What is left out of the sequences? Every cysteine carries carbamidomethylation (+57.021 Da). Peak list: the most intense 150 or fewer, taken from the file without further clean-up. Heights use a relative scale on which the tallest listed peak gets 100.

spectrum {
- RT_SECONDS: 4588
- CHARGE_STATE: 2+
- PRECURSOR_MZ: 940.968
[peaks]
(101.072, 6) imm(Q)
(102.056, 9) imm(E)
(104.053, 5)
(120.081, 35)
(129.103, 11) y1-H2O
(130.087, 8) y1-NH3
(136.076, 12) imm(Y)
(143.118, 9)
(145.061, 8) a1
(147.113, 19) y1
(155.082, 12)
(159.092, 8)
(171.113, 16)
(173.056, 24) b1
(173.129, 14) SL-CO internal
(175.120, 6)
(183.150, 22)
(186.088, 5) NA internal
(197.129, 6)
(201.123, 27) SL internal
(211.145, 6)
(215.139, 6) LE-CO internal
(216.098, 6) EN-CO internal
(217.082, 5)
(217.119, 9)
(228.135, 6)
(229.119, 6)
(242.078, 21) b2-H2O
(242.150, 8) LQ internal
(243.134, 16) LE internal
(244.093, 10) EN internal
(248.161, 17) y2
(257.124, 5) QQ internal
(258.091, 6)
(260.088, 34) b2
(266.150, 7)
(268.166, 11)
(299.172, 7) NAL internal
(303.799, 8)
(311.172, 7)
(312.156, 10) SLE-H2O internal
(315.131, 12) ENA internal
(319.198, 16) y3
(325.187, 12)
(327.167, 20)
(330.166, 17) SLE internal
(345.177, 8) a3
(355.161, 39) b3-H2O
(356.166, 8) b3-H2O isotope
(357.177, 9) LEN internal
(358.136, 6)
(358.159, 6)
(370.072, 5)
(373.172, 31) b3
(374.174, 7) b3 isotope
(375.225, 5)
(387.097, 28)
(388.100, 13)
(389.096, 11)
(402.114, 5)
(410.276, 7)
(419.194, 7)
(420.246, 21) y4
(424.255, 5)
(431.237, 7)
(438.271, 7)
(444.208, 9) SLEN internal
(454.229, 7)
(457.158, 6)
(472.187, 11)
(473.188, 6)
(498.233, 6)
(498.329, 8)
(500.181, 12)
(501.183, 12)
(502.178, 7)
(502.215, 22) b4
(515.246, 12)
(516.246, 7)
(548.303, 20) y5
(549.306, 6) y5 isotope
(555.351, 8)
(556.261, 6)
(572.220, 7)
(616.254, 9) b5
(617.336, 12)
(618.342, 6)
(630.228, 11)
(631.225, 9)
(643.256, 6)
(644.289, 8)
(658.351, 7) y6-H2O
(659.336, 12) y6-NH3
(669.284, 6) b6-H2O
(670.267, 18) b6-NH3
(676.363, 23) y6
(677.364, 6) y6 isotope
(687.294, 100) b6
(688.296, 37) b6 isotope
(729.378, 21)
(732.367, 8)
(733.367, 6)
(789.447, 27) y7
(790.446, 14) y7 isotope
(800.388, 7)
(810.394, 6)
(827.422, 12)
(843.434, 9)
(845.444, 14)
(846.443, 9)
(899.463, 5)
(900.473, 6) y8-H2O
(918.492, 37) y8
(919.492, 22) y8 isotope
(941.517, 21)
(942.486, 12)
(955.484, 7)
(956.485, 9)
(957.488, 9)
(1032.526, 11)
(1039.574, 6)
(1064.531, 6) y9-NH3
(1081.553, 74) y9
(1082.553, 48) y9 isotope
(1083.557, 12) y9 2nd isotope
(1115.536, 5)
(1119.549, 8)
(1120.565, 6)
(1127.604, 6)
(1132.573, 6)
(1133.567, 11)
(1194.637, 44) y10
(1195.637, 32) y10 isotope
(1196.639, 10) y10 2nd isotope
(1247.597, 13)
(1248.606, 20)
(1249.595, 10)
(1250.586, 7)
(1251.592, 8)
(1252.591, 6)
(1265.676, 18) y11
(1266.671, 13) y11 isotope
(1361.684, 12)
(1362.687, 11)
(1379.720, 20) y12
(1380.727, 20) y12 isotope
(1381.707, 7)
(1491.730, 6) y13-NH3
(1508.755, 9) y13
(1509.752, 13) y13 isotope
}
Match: (carb)-ESLENALYELQQTATK (probable, 90%)
Mods: carbamylation on the N-terminus
Elemental formula: C80H129N21O31
Intensity explained: 59%
Protein match: Rootletin-like isoform X1 (LOC116290534, A0A6P8HCS5)
Neutral mass: 1879.921 Da

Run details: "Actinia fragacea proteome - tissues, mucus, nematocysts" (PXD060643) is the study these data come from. The sample originates from Actinia fragacea. Sample conditions: extract: SDT buffer protein extract, trypsin digest. The digest was prepared with trypsin. Spectra were acquired by HCD fragmentation; the instrument was Q Exactive HF.